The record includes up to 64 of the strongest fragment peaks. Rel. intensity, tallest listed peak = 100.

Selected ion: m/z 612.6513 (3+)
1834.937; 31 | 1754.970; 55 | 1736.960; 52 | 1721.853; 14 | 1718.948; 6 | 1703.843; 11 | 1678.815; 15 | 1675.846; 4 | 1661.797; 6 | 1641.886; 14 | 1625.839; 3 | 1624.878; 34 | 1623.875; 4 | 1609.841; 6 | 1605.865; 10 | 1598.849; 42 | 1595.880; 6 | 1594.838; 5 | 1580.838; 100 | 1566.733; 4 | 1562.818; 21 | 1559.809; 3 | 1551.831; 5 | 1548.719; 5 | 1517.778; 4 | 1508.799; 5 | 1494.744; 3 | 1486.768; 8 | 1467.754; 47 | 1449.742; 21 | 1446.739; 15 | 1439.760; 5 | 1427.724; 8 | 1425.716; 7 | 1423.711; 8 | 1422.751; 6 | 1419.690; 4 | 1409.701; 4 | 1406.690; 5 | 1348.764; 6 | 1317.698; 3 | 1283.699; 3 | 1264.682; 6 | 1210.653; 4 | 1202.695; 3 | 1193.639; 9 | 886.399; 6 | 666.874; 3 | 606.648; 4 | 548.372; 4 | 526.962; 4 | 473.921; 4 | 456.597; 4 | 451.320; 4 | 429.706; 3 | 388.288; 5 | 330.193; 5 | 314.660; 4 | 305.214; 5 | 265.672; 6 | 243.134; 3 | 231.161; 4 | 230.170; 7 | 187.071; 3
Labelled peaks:
b1++: 231.161
b2++: 314.660
b4: 886.399
y2-H2O: 243.134
b2-H3PO4++: 265.672
b3-H3PO4++: 330.193
parent-H2O+++: 606.648
tag ion: 305.214
Possible identities:
1) [+304.2071]-RS[+79.9663]EEK[+304.2071]EAGEI 90%
Modified residues: a TMTpro tag on the N-terminus, phosphorylation on S2 and a TMTpro tag on K5 | Molecular formula: C62[13C]14H129N16[15N]4O29P | Calculated monoisotopic mass: 1834.9323 Da | Precursor error: -0.1 ppm | Share of listed intensity explained: 5% | Bond coverage: 3 of 9 | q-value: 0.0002 | From protein: Putative RNA-binding protein Luc7-like 1 (Luc7l, Q9CYI4) | Taxon: Mus musculus | Precursor neutral mass: 1834.932 Da

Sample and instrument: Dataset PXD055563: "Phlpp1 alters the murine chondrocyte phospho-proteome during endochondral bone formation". The sample is from Mus musculus. Cell lysis in SDS/TEAB, S-trap trypsin digestion, TMTpro labelling, basic pH fractionation into 12 concatenated fractions; part analysed as total proteome, rest Fe-NTA phosphopeptide enriched; nanoLC C18 120 min gradient, Orbitrap Eclipse DDA. The enzyme used for digestion was trypsin.